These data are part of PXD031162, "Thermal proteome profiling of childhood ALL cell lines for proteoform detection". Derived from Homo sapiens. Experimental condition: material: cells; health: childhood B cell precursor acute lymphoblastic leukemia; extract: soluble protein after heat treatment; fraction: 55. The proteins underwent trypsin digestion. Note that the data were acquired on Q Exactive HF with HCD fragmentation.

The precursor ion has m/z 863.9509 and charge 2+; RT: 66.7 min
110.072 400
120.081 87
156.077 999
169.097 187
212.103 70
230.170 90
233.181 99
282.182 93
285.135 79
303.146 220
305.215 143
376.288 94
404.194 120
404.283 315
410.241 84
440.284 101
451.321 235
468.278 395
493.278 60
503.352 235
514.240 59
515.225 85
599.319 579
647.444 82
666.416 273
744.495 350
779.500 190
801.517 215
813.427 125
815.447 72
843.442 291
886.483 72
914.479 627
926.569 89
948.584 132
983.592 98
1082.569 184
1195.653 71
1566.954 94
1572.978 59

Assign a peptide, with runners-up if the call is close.
[TMTpro]-YMPFAPAIQTFH (confidence 99%)

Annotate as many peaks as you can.
y1 156.077, b5 914.479, b2 599.319, imm H 110.072, b1 468.278, b4 843.442, y2 303.146, int(AP) 169.097, b7 1082.569, tag ion 305.215, y7 813.427, y3 404.194, a1 440.284, int(PAI) 282.182, imm F 120.081, y4-NH3 515.225, int(PAIQ) 410.241, y2-H2O 285.135, a5 886.483, a4 815.447, b8 1195.653, y4-H2O 514.240

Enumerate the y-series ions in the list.
y1, y2, y3 and y7.

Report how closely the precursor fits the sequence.
Compared with the calculated m/z (863.9509), the error amounts to -0.1 ppm.

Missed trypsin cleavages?
None present.

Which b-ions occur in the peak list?
b1, b2, b4, b5, b7 and b8.